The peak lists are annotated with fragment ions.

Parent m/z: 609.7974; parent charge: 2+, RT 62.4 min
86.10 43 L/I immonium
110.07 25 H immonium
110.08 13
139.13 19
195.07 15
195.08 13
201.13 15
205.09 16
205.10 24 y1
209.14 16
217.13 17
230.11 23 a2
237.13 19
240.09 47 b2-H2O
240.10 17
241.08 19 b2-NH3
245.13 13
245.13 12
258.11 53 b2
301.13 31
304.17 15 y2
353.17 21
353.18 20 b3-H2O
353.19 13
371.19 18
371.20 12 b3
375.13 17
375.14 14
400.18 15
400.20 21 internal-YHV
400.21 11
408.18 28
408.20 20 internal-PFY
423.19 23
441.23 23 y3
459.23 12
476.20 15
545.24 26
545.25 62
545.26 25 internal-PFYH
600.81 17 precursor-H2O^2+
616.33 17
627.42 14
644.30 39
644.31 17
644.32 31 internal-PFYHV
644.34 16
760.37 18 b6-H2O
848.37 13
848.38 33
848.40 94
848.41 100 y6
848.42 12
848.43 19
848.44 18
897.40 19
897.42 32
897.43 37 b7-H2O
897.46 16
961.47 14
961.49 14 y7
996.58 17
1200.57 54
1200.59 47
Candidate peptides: {"QEIPFYHVW": 0.99}
Chemical formula: C61H79N13O14
Monoisotopic mass: 1217.5869 Da
Precursor error: -5.5 ppm
Cleavages seen: 5 of 8
Protein match: Netrin receptor UNC5C (UNC5C, O95185)
Residues whose order the peaks leave open: Q1-E2, P4-Y6

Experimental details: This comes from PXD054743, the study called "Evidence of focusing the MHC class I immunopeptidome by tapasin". The sample was taken from Homo sapiens. Conditions of this sample: strain: LCL 721.220; material: B-lymphoblast cell line; genotype: HLA-B*44:05 W147A mutant with tapasin; extract: MHC class I immunoaffinity purified peptides, acid eluted; fraction: 3. Sample preparation did not include digestion with a protease. Run on TripleTOF 5600.